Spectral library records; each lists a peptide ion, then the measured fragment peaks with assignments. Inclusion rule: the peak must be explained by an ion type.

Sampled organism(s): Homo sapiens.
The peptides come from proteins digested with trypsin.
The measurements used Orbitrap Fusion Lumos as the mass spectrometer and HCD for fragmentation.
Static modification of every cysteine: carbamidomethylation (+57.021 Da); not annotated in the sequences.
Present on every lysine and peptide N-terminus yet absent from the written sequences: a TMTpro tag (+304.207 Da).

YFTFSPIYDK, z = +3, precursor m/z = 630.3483
120.0809 51 imm. F
136.0758 25 imm. Y
157.0972 4 internal SP-CO
183.1491 51 internal PI-CO
185.0921 4 internal SP
211.1439 14 internal PI
305.2144 9 whole tag
440.2830 10 a1+
451.3201 66 y1+
468.2781 28 b1+
470.2769 10 y5++
489.2341 4 internal PIYD
566.3471 62 y2+
615.3465 39 b2+
688.4010 4 a3+
698.3832 30 b3-H2O+
711.4004 4 y3-H2O+
716.3935 60 b3+
729.4100 100 y3+
835.4669 10 a4+
842.4935 19 y4+
845.4518 8 b4-H2O+
863.4617 29 b4+
922.4985 10 a5+
932.4827 46 b5-H2O+
939.5458 17 y5+
950.4929 50 b5+
1026.5747 4 y6+
1160.6262 5 b7+
Probability correct: 99%

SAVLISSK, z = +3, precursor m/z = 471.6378
147.0762 3 internal SS-CO
173.1282 2 internal IS-CO
175.0710 2 internal SS
199.1801 3 internal LI-CO
201.1230 3 internal IS
227.1749 1 internal LI
260.6743 2 y2-H2O++
269.6795 3 y2++
304.1905 1 y3-H2O++
305.2142 5 whole tag
392.2466 6 b1+
435.2891 3 a2+
445.2730 2 b2-H2O+
451.3202 27 y1+
463.2838 37 b2+
520.3416 2 y2-H2O+
534.3574 11 a3+
538.3522 28 y2+
562.3522 100 b3+
607.3740 4 y3-H2O+
625.3843 55 y3+
647.4412 6 a4+
675.4364 74 b4+
738.4688 7 y4+
788.5206 2 b5+
Probability correct: 99%